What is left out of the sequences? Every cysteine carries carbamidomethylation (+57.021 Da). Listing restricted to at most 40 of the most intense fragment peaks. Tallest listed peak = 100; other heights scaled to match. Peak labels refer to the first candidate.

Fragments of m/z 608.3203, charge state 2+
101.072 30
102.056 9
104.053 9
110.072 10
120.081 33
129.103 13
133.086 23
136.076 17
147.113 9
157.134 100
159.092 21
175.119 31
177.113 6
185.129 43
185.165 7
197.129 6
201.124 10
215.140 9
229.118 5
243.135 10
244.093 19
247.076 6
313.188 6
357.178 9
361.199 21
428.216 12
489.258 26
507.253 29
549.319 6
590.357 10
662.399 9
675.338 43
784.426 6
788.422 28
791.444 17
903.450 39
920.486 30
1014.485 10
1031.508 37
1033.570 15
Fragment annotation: 101.072 = imm. Q, 157.134 = a2+, 159.092 = imm. W, 175.119 = y1+, 185.129 = b2+, 201.124 = int(DL-CO), 229.118 = int(DL), 244.093 = int(QD), 313.188 = b3+, 357.178 = int(IQD), 361.199 = y2+, 428.216 = b4+, 489.258 = y3+, 507.253 = y7-H2O++, 675.338 = y4+, 788.422 = y5+, 903.450 = y6+, 1014.485 = y7-NH3+, 1031.508 = y7+
Sequence: AIQDLWQWR 99%
Modified residues: none; Chemical formula: C57H82N16O14; Precursor mass error: +5.3 ppm; Share of listed intensity explained: 67%; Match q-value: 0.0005; Source protein: Nucleophosmin (NPM1, P06748); Residues: 283-291; Organism: Homo sapiens; Specificity: one end was not made by the enzyme

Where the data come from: Sample source (organism): Homo sapiens. Experimental condition: strain: SK-MEL-103; material: cells; treatment: bait: FLAG-S-NRAS Q61R; extract: tandem affinity purification (anti-FLAG then S-protein). The peptides result from digestion with trypsin. Mass spectrometer: Q Exactive. Fragmentation method: HCD.